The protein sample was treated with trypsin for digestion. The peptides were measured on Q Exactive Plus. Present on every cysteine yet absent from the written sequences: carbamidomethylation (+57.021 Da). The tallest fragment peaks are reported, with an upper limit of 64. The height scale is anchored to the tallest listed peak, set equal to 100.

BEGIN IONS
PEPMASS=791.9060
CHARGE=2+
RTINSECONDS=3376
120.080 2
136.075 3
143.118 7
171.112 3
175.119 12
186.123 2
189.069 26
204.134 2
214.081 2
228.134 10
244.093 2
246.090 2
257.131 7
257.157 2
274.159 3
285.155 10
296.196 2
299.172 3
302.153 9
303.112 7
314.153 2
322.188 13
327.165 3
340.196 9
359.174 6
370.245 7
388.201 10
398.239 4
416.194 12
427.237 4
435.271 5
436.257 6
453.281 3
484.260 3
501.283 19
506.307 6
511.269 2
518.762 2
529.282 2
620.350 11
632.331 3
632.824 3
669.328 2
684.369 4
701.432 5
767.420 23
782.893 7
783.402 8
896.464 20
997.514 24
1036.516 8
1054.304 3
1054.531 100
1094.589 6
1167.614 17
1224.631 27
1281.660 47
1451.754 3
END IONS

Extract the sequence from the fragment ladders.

The precursor m/z of 791.9060 at charge 2+ translates to a neutral mass of 1581.797 Da.

We read the y series from the C-terminus, starting from water plus a proton (19.018):
y1 175.119: +156.101 = R
y2 322.188: +147.069 = F
y3 435.271: +113.083 = L/I
y4 506.307: +71.036 = A
y5 620.350: +114.043 = N
y6 767.420: +147.070 = F
y7 896.464: +129.044 = E
y8 997.514: +101.050 = T
y9 1054.531: +57.017 = G
y10 1167.614: +113.083 = L/I
y11 1224.631: +57.017 = G
y12 1281.660: +57.029 = G
y14 1451.754: +170.094 = possibly A + V, or G + L/I (order not shown)
Last y ion to MH+: 131.05 = M

Reading the b ions from the N-terminus, with a proton (1.007) as the start:
b2 189.069: +188.062 = possibly G + M, or S + T (order not shown)
b3 302.153: +113.084 = L/I
b4 359.174: +57.021 = G
b5 416.194: +57.020 = G
b6 529.282: +113.088 = L/I

Joining the ladders at b 189.069 and y 1451.754: 57.01 = G

The peptide that matches is MGIGGLGTEFNAIFR, with a calculated mass of 1581.797 Da. Caveat: nothing in these steps tells L from I.

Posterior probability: 99%
Peak identities: 120.080 [imm. F]; 143.118 [internal GI-CO]; 171.112 [internal GI]; 175.119 [y1]; 189.069 [b2]; 228.134 [internal GIG]; 274.159 [a3]; 285.155 [internal GIGG]; 299.172 [internal NAI]; 302.153 [b3]; 322.188 [y2]; 359.174 [b4]; 388.201 [a5]; 416.194 [b5]; 435.271 [y3]; 501.283 [a6]; 506.307 [y4]; 511.269 [b6-H2O]; 518.762 [y9-H2O++]; 529.282 [b6]; 620.350 [y5]; 632.331 [y12-H2O++]; 632.824 [y12-NH3++]; 669.328 [b8-H2O]; 767.420 [y6]; 782.893 [precursor-H2O++]; 783.402 [precursor-NH3++]; 896.464 [y7]; 997.514 [y8]; 1036.516 [y9-H2O]; 1054.531 [y9]; 1167.614 [y10]; 1224.631 [y11]; 1281.660 [y12]; 1451.754 [y14]